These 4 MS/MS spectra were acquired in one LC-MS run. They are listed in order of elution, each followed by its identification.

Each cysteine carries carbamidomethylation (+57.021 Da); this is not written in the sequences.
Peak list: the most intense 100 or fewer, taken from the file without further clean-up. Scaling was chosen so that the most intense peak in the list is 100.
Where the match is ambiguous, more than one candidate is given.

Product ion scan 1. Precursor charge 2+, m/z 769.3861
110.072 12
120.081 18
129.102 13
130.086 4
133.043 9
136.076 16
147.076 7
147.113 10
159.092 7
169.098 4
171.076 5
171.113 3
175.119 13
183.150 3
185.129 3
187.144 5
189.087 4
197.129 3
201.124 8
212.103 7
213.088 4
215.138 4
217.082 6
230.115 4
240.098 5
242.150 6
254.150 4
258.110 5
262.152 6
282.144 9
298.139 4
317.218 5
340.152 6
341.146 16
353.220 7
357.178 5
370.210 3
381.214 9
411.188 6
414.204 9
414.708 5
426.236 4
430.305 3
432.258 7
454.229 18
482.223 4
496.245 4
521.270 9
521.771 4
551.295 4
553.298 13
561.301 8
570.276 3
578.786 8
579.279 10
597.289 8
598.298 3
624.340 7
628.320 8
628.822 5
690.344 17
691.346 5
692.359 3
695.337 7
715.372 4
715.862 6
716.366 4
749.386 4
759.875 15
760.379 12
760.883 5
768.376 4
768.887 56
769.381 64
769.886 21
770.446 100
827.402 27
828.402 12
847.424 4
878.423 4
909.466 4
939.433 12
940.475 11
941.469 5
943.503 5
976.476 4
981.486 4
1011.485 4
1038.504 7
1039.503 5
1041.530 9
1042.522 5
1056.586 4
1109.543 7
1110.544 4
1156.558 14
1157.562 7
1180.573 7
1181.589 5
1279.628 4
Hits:
- QEVAAVCEVAAAYR with an M+1 precursor - fairly high
Modified residues: only the fixed ones | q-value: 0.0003 | Taxon: Giardia intestinalis
Assigned peaks: 136.076 (Imm-Y); 759.875 (precursor-H2O 2+); 175.119 (y1); 939.433 (y8); 760.379 (precursor-H2O 2+ M+1); 133.043 (Imm-C(cam)); 1038.504 (y9); 1180.573 (y11); 1109.543 (y10); 411.188 (b4-NH3); 340.152 (b3-NH3); 242.150 (int. VAA); 258.110 (b2); 1039.503 (y9 M+1); 357.178 (b3); 760.883 (precursor-H2O 2+ M+2); 240.098 (b2-H2O); 1279.628 (y12); 1110.544 (y10 M+1); 482.223 (b5-NH3); 230.115 (a2); 551.295 (y5)

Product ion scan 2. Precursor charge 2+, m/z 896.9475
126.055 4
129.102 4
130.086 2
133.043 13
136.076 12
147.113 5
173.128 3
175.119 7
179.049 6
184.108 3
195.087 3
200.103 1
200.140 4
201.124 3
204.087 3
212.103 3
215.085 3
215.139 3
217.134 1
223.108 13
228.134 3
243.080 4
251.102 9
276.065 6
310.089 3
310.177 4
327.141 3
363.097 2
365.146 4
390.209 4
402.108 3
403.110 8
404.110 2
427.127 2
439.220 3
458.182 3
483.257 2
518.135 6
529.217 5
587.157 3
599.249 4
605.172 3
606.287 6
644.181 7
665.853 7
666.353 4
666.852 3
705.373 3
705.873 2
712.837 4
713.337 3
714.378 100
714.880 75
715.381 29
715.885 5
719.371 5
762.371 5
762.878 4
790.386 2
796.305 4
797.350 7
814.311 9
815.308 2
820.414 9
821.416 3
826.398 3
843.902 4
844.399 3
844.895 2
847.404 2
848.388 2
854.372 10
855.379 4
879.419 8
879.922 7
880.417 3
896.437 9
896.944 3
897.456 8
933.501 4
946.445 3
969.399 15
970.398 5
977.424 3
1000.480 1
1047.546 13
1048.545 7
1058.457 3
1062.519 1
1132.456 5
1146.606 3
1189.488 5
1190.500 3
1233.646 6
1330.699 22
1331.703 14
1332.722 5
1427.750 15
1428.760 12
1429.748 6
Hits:
- SYNPPSVNLTLSETNR with an M+1 precursor - high
Modified residues: none | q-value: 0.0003 | Taxon: Giardia intestinalis
Assigned peaks: 714.378 (y13 2+); 714.880 (y13 2+ M+1); 715.381 (y13 2+ M+2); 1330.699 (y12); 1427.750 (y13); 1331.703 (y12 M+1); 223.108 (a2); 1047.546 (y9); 1428.760 (y13 M+1); 136.076 (Imm-Y); 251.102 (b2); 820.414 (y7); 175.119 (y1); 1048.545 (y9 M+1); 665.853 (y12 2+); 606.287 (y5); 1233.646 (y11); 715.885 (y13 2+ M+3); 719.371 (y6); 933.501 (y8); 666.353 (y12 2+ M+1); 365.146 (b3); 390.209 (y3); 200.140 (int. NL-CO); 1146.606 (y10); 173.128 (int. LS-CO); 821.416 (y7 M+1); 184.108 (int. NP-CO); 705.373 (y13-H2O 2+); 201.124 (int. LS); 212.103 (int. NP); 666.852 (y12 2+ M+2); 215.139 (int. LT); 228.134 (int. NL); 705.873 (y13-H2O 2+ M+1)

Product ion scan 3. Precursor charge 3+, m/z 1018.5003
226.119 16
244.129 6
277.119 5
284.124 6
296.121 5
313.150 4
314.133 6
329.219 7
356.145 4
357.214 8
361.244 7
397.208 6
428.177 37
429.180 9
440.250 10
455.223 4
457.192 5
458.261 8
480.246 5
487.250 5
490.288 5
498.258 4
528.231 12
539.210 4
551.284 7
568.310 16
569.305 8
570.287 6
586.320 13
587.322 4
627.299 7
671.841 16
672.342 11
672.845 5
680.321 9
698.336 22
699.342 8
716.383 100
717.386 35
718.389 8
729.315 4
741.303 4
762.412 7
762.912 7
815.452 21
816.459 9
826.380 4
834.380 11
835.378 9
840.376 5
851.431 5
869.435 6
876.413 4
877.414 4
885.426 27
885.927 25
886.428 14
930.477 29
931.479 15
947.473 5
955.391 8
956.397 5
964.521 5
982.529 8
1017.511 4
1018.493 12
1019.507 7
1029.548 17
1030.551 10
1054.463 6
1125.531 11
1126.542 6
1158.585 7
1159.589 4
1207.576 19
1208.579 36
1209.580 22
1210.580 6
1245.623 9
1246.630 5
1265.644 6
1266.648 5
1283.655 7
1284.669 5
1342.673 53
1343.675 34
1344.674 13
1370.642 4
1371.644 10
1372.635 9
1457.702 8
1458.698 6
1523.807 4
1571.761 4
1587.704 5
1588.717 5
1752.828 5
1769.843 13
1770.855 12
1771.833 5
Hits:
- ATALTQPDALTAEPTNDPSEVDVPEETLK with an M+1 precursor - high
Modified residues: none | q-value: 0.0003
Assigned peaks: 716.383 (y6); 1342.673 (y12); 428.177 (int. PTND); 717.386 (y6 M+1); 1343.675 (y12 M+1); 930.477 (y8); 885.426 (y16 2+); 885.927 (y16 2+ M+1); 815.452 (y7); 1029.548 (y9); 671.841 (y12 2+); 568.310 (b6-H2O); 226.119 (b3-H2O); 931.479 (y8 M+1); 886.428 (y16 2+ M+2); 586.320 (b6); 1769.843 (y16); 1344.674 (y12 M+2); 528.231 (int. PSEVD); 1770.855 (y16 M+1); 672.342 (y12 2+ M+1); 1030.551 (y9 M+1); 440.250 (b5-H2O); 1245.623 (y11); 816.459 (y7 M+1); 429.180 (int. PTND M+1); 357.214 (b4); 1457.702 (y13); 718.389 (y6 M+2); 458.261 (b5); 982.529 (b10); 1158.585 (y10); 627.299 (int. PSEVDV); 1283.655 (b13); 361.244 (y3); 329.219 (a4); 244.129 (b3); 314.133 (int. PSE); 284.124 (int. PDA); 397.208 (int. PDAL); 1265.644 (b13-H2O); 869.435 (b9); 1458.698 (y13 M+1); 1246.630 (y11 M+1); 490.288 (y4); 1752.828 (y16-NH3); 672.845 (y12 2+ M+2); 1284.669 (b13 M+1); 851.431 (b9-H2O); 1266.648 (b13-H2O M+1); 457.192 (int. PEET); 876.413 (y16-H2O 2+); 313.150 (int. PTN); 1159.589 (y10 M+1); 356.145 (int. PEE); 587.322 (b6 M+1); 498.258 (int. PDALT)

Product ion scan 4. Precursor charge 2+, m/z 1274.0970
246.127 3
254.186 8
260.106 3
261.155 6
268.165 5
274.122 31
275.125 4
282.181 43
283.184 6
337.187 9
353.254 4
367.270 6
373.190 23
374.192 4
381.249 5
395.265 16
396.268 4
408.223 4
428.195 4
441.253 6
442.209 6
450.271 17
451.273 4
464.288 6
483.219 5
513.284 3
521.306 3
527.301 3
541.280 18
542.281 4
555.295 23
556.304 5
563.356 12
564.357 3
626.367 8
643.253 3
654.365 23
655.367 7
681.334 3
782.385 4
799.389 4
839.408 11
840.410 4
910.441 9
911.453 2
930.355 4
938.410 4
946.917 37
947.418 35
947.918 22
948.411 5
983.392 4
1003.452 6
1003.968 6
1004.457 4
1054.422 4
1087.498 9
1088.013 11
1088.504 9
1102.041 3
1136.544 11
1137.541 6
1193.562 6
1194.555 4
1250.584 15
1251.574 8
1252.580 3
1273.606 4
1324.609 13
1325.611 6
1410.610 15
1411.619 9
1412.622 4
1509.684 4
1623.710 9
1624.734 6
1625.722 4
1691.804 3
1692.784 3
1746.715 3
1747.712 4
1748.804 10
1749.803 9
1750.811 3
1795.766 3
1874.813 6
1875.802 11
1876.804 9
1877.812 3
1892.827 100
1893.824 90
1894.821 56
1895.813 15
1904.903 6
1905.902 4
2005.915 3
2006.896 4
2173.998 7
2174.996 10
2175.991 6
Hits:
- ICVPAIPGDNVCGGPEAGTCLFNK with an M+1 precursor - high
Modified residues: only the fixed ones | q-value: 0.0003 | Taxon: Giardia intestinalis
Assigned peaks: 1892.827 (y18); 1893.824 (y18 M+1); 1894.821 (y18 M+2); 282.181 (int. PAI); 946.917 (y18 2+); 947.418 (y18 2+ M+1); 274.122 (b2); 373.190 (b3); 654.365 (b6); 947.918 (y18 2+ M+2); 541.280 (b5); 1895.813 (y18 M+3); 1410.610 (y13); 1250.584 (y12); 1875.802 (y18-NH3); 839.408 (y7); 1136.544 (y10); 2174.996 (y21 M+1); 1876.804 (y18-NH3 M+1); 1087.498 (y21 2+); 1411.619 (y13 M+1); 1623.710 (y15); 910.441 (y8); 626.367 (a6); 2173.998 (y21); 655.367 (b6 M+1); 1193.562 (y11); 283.184 (int. PAI M+1); 261.155 (y2); 2175.991 (y21 M+2); 1137.541 (y10 M+1); 1003.452 (y19 2+); 1874.813 (y18-H2O); 483.219 (int. PGDNV); 268.165 (int. VPA); 381.249 (int. VPAI); 1412.622 (y13 M+2); 542.281 (b5 M+1); 1194.555 (y11 M+1); 374.192 (b3 M+1); 428.195 (int. CVPA); 840.410 (y7 M+1); 782.385 (y6); 1509.684 (y14); 938.410 (y18-NH3 2+); 275.125 (b2 M+1); 408.223 (y3); 1795.766 (y17); 643.253 (int. PGDNVC); 1877.812 (y18-NH3 M+2); 260.106 (int. CV); 521.306 (y4); 681.334 (y5); 513.284 (a5); 2005.915 (y19); 246.127 (a2); 911.453 (y8 M+1)

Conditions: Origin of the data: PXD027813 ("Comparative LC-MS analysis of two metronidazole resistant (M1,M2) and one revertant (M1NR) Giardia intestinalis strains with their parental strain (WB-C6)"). Organism(s): Giardia lamblia ATCC 50803. Conditions of this sample: material: trophozoite cells; medium: TYI-S-33; strain: WB-C6; genotype: parental, metronidazole sensitive. Proteolysis: trypsin. Mass spectrometer: Q Exactive Plus. Fragmentation method: HCD.